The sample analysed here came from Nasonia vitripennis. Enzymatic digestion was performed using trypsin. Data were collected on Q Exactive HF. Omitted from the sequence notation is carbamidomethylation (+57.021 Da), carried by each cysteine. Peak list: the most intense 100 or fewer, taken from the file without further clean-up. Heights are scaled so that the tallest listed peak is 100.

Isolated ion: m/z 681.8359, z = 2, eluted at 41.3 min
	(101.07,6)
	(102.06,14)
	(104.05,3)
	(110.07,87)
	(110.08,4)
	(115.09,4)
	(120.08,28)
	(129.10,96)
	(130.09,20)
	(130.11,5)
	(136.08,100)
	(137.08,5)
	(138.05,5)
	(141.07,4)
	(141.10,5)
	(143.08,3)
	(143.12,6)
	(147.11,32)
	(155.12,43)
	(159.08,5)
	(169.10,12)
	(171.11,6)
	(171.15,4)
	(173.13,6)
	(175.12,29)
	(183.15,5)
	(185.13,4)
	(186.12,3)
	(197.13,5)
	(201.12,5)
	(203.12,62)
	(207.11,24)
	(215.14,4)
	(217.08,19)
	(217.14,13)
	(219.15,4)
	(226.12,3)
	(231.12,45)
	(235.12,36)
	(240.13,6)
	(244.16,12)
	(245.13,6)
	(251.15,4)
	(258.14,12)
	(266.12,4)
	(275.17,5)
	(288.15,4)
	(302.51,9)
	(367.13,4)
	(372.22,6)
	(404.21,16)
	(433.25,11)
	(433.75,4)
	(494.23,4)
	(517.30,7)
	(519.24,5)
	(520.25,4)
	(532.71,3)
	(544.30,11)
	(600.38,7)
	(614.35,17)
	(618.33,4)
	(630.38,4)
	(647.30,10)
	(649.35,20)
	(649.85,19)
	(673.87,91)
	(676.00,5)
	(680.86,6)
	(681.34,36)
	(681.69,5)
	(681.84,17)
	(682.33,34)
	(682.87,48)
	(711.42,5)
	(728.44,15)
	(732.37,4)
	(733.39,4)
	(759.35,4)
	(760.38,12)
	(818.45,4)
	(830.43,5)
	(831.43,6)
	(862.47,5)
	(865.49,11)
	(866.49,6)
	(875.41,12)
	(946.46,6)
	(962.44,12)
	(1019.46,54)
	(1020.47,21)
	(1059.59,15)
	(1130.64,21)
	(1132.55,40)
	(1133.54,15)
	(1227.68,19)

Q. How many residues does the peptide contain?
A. It has 12 residues.

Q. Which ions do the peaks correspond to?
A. 147.11 y1+ +K, 275.17 y2+ +Q, 404.21 y3+ +E, 519.24 y4+ +D, 647.30 y5+ +Q, 760.38 y6+ +L, 875.41 y7+ +D, 962.44 y8+ +S, 1019.46 y9+ +G, 1132.55 y10+ +I, 231.12 b2+ +VM, 129.10 y1-H2O+, 130.09 y1-NH3+, 258.14 y2-NH3+, 203.12 a2+, 101.07 immonium Q, 102.06 immonium E, 104.05 immonium M, 130.11 y1-H2O+ isotope, 520.25 y4+ isotope, 1020.47 y9+ isotope, 1133.54 y10+ isotope

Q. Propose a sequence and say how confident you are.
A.
  VMIGSDLQDEQK, very likely

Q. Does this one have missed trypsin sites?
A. No, none.

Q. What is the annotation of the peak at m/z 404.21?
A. Peak at m/z 404.21, assigned y3+: the last 3 residues (EQK), charge 1+.

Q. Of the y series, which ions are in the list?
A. y1, y2, y3, y4, y5, y6, y7, y8, y9 and y10.